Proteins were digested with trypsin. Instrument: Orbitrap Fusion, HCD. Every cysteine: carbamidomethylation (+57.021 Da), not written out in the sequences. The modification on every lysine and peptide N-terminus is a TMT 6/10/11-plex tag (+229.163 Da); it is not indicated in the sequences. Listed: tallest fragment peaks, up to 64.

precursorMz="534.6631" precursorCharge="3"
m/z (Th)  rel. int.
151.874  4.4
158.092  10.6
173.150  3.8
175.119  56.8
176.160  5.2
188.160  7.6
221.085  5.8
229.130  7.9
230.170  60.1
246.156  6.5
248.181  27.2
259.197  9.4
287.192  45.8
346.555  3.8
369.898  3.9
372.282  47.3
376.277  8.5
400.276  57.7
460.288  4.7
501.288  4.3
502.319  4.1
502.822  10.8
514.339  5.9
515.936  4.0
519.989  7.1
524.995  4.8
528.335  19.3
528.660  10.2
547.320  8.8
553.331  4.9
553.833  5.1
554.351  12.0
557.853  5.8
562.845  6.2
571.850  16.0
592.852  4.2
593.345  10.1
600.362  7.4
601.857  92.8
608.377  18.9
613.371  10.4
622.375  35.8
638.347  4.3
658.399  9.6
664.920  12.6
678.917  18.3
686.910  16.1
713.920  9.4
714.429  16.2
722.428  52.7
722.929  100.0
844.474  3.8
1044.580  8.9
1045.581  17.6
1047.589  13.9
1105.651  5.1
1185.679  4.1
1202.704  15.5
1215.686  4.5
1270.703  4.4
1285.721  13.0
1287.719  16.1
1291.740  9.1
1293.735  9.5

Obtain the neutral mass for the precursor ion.
1600.967 Da, where the mass equals 3 times (m/z − 1.00728).

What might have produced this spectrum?
GLPGSGKSTLAR
Estimated probability: 99%

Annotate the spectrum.
601.857 y10^2 | 230.170 cleaved tag | 400.276 b2 | 175.119 y1 | 372.282 a2 | 287.192 b1 | 622.375 b9^2 | 528.335 b7^2 | 678.917 b10^2 | 714.429 b11^2 | 571.850 b8^2 | 1202.704 y10 | 554.351 b4 | 158.092 y1-17 | 613.371 b9-18^2 | 528.660 prec-18^3 | 593.345 y10-17^2 | 658.399 y11^2 | 259.197 a1 | 547.320 y5 | 229.130 y2-17 | 246.156 y2 | 562.845 b8-18^2 | 1105.651 y9 | 553.833 y9^2 isotope | 553.331 y9^2 | 460.288 y4 | 592.852 y10-18^2 | 1185.679 y10-17 | 502.319 int SGK

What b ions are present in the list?
b1, b2, b4, b7, b8, b9, b10 and b11.

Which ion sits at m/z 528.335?
The peak at m/z 528.335 is b7^2: the first 7 residues (GLPGSGK), charge 2+.

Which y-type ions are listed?
y1, y2, y4, y5, y9, y10 and y11.